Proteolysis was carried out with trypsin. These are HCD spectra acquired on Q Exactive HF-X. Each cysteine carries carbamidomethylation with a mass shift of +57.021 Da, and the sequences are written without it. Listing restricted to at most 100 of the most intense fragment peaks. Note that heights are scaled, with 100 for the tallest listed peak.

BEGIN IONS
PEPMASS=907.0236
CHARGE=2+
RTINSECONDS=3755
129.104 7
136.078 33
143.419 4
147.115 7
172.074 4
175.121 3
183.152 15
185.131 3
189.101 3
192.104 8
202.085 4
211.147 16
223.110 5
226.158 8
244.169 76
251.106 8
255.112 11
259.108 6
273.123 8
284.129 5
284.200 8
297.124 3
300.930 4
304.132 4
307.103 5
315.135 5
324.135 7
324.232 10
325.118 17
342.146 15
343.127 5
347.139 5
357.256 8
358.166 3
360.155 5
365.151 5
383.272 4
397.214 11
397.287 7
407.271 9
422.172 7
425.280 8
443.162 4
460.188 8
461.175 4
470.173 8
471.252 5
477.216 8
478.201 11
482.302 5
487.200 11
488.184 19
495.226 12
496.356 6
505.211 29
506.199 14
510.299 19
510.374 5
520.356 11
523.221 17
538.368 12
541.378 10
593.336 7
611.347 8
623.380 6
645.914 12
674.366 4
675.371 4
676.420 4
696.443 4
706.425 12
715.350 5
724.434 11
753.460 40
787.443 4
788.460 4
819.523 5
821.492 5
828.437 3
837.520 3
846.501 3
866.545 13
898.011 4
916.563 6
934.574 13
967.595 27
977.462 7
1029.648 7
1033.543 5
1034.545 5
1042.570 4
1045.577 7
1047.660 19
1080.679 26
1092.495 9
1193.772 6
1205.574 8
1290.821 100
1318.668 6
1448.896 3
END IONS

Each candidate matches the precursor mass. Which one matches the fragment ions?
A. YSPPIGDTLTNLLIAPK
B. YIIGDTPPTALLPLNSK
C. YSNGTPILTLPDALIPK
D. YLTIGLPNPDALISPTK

Choose C, YSNGTPILTLPDALIPK. Count of matched b and y ions: 4 for A, 1 for B, 16 for C and 1 for D.

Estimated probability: 99%
Assignments: y1-H2O 129.10, immonium Y 136.08, y1 147.12, internal NG 172.07, internal PI-CO 183.15, internal SN 202.09, internal PI 211.15, a2 223.11, y2-H2O 226.16, y2 244.17, b2 251.11, internal NGT-H2O 255.11, internal SNG 259.11, internal NGT 273.12, internal PDA 284.13, internal PIL 324.23, b3-H2O 347.14, y3 357.26, internal SNGT 360.16, b3 365.15, internal LPDA 397.21, b4 422.17, internal TPIL 425.28, a5 495.23, b5-H2O 505.21, b5-NH3 506.20, internal PDALI 510.30, b5 523.22, internal PILTL 538.37, y5 541.38, y12²⁺ 645.91, y13²⁺ 696.44, b7-H2O 715.35, y7 753.46, b8-H2O 828.44, y8 866.55, parent-H2O²⁺ 898.01, y9 967.60, b10-H2O 1042.57, y10 1080.68, y11 1193.77, y12 1290.82, y14 1448.90
Likely interfering peptide: IAVLVLLDGTTDEEVAR (2+), giving y1 175.12, b2 185.13, b3 284.20, b4 397.29, b5 496.36, y9 977.46, y10 1092.50, y11 1205.57, y12 1318.67